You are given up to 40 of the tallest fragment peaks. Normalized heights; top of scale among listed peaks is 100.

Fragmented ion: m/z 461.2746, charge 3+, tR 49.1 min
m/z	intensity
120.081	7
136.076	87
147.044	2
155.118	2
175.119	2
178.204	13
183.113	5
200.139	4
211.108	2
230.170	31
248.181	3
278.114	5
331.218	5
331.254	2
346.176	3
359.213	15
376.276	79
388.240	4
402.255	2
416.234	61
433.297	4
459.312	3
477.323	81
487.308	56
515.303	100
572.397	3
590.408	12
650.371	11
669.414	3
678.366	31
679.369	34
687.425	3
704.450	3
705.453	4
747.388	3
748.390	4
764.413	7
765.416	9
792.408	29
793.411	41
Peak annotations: 136.076 [imm. Y], 230.170 [cleaved tag], 278.114 [int YN], 331.218 [a1+], 359.213 [b1+], 376.276 [y1+], 388.240 [a2+], 416.234 [b2+], 459.312 [y2-H2O+], 477.323 [y2+], 487.308 [a3+], 515.303 [b3+], 572.397 [y3-H2O+], 590.408 [y3+], 650.371 [a4+], 678.366 [b4+], 687.425 [y4-NH3+], 704.450 [y4+], 764.413 [a5+], 792.408 [b5+]
Top candidate: (tmt)-EGVYNLTK(tmt) (confident)
Modifications: a TMT 6/10/11-plex tag on the N-terminus and a TMT 6/10/11-plex tag on K8
Elemental formula: C57[13C]8H106N12[15N]2O18
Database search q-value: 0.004
Measured neutral mass: 1380.802 Da
Residues whose order the peaks leave open: none

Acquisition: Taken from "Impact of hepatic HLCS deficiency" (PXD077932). Source species: Mus musculus. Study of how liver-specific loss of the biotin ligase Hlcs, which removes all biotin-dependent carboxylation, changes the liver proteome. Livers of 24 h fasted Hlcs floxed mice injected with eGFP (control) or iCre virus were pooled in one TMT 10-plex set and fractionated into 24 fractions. The sample: run type: fraction series; material: liver; genotype: Hlcs floxed; time: 24 h fasted; tmt mix: eGFP-injected control and iCre-injected Hlcs liver knockout; fraction: 5. The peptides come from proteins digested with trypsin. The spectra come from Orbitrap Fusion Lumos, and fragmentation was by HCD.